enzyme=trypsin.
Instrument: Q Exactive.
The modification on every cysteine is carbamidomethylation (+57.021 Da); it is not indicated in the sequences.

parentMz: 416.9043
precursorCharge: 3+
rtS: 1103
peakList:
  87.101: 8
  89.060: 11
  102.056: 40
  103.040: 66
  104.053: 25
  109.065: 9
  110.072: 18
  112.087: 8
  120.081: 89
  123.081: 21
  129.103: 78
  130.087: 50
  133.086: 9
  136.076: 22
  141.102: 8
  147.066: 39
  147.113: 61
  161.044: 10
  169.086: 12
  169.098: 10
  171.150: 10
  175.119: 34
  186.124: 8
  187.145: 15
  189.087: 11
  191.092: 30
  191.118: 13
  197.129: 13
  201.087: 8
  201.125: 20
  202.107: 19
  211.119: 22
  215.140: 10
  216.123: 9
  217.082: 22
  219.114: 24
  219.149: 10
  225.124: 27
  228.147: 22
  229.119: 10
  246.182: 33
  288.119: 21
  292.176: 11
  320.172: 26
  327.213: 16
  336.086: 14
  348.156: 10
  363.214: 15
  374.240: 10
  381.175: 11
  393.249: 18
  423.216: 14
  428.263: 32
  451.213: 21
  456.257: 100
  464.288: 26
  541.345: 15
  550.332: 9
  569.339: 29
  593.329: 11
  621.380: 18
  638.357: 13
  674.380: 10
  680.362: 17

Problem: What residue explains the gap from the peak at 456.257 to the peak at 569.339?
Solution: Subtraction gives 113.082, which matches the residue mass of leucine or isoleucine (L/I) (113.084).

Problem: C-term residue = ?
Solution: Lysine, i.e. K.

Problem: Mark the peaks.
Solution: 456.26 is b4, 120.08 is Imm-F, 129.10 is y1-H2O, 147.11 is y1, 130.09 is y1-NH3, 102.06 is Imm-E, 246.18 is y2, 428.26 is a4, 569.34 is b5, 464.29 is y4, 228.15 is b2, 211.12 is b2-NH3, 288.12 is int SEA, 393.25 is y3, 680.36 is y6, 327.21 is b3, 541.35 is a5, 197.13 is y3^2, 638.36 is b6-H2O, 593.33 is y5, 348.16 is int EAF, 112.09 is Imm-R-NH3

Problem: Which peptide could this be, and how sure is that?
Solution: ARVELSEAFVK (very strong, 99%)